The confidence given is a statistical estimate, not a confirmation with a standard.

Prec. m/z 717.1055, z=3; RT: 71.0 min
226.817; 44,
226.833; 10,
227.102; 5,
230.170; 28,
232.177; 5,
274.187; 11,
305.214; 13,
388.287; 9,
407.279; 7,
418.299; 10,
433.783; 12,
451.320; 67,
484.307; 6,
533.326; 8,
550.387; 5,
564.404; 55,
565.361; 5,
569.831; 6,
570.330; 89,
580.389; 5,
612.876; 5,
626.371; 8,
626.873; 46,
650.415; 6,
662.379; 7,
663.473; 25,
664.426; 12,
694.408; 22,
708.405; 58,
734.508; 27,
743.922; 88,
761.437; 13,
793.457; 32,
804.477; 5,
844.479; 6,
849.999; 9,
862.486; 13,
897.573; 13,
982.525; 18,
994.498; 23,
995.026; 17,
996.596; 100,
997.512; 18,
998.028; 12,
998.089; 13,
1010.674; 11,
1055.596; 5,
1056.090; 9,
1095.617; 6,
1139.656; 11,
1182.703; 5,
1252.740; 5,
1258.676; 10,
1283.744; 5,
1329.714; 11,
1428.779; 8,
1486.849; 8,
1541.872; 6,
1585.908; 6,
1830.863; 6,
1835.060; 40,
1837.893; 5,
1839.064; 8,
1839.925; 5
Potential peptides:
1. (+304.21)-K(+304.21)Q(+0.98)TGDLYAVLK(+304.21): 0.99
Precursor mass error: -1.4 ppm; Explained intensity: 50%; Cleavages seen: 8 of 10; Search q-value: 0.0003; Precursor neutral mass: 2148.295 Da; Order taken from the database: K1-Q2, G4-D5
Ions assigned: 305.214 = whole tag | 433.783 = b2 2+ | 451.320 = y1 | 484.307 = b3 2+ | 564.404 = y2 | 570.330 = b5 2+ | 626.873 = b6 2+ | 663.473 = y3 | 708.405 = b7 2+ | 734.508 = y4 | 743.922 = b8 2+ | 793.457 = b9 2+ | 849.999 = b10 2+ | 897.573 = y5 | 1139.656 = b5 | 1182.703 = y8 | 1252.740 = b6 | 1283.744 = y9 | 1486.849 = b8 | 1585.908 = b9

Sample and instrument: The peptides result from digestion with trypsin. MS used: Orbitrap Fusion Lumos.